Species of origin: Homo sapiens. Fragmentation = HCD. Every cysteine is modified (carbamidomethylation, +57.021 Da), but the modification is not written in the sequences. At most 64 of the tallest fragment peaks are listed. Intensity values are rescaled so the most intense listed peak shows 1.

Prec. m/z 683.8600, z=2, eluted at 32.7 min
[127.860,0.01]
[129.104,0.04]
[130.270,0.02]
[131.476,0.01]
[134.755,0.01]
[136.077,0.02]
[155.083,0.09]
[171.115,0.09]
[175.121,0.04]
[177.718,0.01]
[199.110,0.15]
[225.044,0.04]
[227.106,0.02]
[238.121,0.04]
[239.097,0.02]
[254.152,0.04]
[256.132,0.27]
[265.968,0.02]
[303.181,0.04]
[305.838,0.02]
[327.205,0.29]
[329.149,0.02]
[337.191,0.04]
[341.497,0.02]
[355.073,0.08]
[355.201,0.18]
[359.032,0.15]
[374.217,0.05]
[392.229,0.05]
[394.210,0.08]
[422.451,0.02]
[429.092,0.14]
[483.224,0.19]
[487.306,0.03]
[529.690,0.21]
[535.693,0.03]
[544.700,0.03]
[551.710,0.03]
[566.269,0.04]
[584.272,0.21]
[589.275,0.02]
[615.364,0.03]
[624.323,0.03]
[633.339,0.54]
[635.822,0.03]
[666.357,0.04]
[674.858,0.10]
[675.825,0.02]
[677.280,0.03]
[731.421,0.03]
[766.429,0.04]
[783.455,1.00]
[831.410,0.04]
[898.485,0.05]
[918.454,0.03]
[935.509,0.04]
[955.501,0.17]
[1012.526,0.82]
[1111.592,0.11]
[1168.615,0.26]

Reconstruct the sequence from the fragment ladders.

For precursor m/z 683.8600 and charge 2+: neutral mass 1365.705 Da.

y series from the C-terminal end, starting value H2O + H+ (19.018):
y1 175.121: +156.103 = R
y2 303.181: +128.060 = Q
y3 374.217: +71.036 = A
y4 487.306: +113.089 = L/I
y5 615.364: +128.058 = Q
y7 783.455: +168.091 = a gap that fits A + P (order open)
y8 898.485: +115.030 = D
y9 955.501: +57.016 = G
y10 1012.526: +57.025 = G
y11 1111.592: +99.066 = V
y12 1168.615: +57.023 = G
Delta (MH+ - last y): 198.10 = a gap that fits P + T (order open)

b ions, from the N-terminus, starting at a proton (1.007):
b2 199.110: +198.103 = a gap that fits P + T (order open)
b3 256.132: +57.022 = G
b4 355.201: +99.069 = V
b? 584.272: +229.071 = a gap that fits D + N (order open)

Putting the steps together: [198.103]GVGGD[168.091]QLAQR. This is not a full sequence. L = Leu or Ile.

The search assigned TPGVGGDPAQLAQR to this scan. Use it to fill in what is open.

The gap of 198.103 is TP, calculated 198.100.
The gap of 168.091 is PA, calculated 168.090.
The whole peptide comes to 1365.700 Da, against 1365.705 measured.

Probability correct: 99%
Interpreted peaks:
| m/z | ion |
|---|---|
| 155.083 | int PG |
| 171.115 | a_2 |
| 175.121 | y_1 |
| 199.110 | b_2 |
| 238.121 | b_3-H2O |
| 254.152 | int PGV |
| 256.132 | b_3 |
| 303.181 | y_2 |
| 327.205 | a_4 |
| 329.149 | int VGGD |
| 337.191 | b_4-H2O |
| 355.201 | b_4 |
| 374.217 | y_3 |
| 392.229 | y_7++ |
| 394.210 | b_5-H2O |
| 483.224 | int PGVGGD |
| 487.306 | y_4 |
| 566.269 | b_7-H2O |
| 584.272 | b_7 |
| 615.364 | y_5 |
| 624.323 | y_13-H2O++ |
| 633.339 | y_13++ |
| 674.858 | precursor-H2O++ |
| 766.429 | y_7-NH3 |
| 783.455 | y_7 |
| 898.485 | y_8 |
| 955.501 | y_9 |
| 1012.526 | y_10 |
| 1111.592 | y_11 |
| 1168.615 | y_12 |